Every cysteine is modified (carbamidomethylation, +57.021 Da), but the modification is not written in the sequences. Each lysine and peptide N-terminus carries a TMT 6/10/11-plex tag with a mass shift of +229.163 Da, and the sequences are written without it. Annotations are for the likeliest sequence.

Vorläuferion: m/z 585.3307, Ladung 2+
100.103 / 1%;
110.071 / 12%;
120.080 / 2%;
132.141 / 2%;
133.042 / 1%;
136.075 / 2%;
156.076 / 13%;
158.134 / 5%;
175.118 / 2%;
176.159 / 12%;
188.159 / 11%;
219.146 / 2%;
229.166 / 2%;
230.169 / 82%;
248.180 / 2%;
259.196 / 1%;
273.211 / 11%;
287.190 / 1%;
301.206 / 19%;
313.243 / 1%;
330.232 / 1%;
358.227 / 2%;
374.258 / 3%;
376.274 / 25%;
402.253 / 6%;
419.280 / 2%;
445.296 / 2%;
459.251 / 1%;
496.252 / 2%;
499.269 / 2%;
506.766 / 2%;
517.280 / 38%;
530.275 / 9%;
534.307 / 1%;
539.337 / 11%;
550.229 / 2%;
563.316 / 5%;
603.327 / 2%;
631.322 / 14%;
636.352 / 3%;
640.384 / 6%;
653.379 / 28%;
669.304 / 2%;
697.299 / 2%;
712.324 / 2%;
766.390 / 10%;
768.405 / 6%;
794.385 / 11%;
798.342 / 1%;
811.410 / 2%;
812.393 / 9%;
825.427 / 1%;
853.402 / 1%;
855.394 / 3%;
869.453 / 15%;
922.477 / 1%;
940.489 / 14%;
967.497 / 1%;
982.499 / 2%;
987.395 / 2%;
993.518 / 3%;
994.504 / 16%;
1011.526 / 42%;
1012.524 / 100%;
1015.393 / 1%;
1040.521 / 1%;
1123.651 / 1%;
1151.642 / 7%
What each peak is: 376.274 is y1 +K, 539.337 is y2 +Y, 640.384 is y3 +T, 287.190 is b1 +G, 530.275 is b4 +GAD, 631.322 is b5 +T, 794.385 is b6 +Y, 259.196 is a1, 603.327 is a5, 766.390 is a6, 136.075 is imm Y, 230.169 is whole tag
Rank 1: GGADTYK (0.70)

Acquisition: The sample comes from Nematostella vectensis. Conditions of this sample: material: decellularized mesoglea (extracellular matrix). Proteins were subjected to digestion with trypsin. Spectrometer: Q Exactive.